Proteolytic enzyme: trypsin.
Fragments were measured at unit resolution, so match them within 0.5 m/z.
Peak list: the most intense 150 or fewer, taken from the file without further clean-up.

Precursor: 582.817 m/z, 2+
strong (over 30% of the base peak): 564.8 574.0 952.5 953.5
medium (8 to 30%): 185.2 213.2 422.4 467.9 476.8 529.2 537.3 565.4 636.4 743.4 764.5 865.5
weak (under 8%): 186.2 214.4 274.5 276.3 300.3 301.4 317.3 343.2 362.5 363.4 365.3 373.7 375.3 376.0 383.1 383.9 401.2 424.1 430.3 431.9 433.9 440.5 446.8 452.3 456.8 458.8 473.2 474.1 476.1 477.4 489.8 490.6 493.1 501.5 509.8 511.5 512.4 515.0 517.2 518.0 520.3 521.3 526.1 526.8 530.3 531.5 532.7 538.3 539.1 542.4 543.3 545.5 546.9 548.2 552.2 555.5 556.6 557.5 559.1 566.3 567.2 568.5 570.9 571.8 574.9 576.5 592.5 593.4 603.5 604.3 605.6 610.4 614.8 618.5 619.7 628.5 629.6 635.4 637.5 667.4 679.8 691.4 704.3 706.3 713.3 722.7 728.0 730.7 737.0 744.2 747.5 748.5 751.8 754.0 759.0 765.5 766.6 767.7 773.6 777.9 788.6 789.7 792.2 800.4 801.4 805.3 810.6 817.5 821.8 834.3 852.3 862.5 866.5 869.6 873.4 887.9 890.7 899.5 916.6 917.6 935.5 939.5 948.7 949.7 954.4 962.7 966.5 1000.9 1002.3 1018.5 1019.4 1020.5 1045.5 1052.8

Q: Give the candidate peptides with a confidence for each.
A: LVSTQVDFQK, secure, 99%

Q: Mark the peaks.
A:
a2 185.2
b2 213.2
b3 300.3
y3 422.4
y8-H2O++ 467.9
y8++ 476.8
y4 537.3
y4 isotope 538.3
precursor-H2O++ 574.0
b6 628.5
b6 isotope 629.6
y5 636.4
y5 isotope 637.5
b7 743.4
b7 isotope 744.2
y6 764.5
y6 isotope 765.5
y7 865.5
y7 isotope 866.5
y8-NH3 935.5
y8 952.5
y8 isotope 953.5
b9 1018.5
b9 isotope 1019.4

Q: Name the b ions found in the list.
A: b2, b3, b6, b7 and b9.

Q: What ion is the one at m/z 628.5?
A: The peak at m/z 628.5 comes from b6, that is, the first 6 residues (LVSTQV), charge 1+.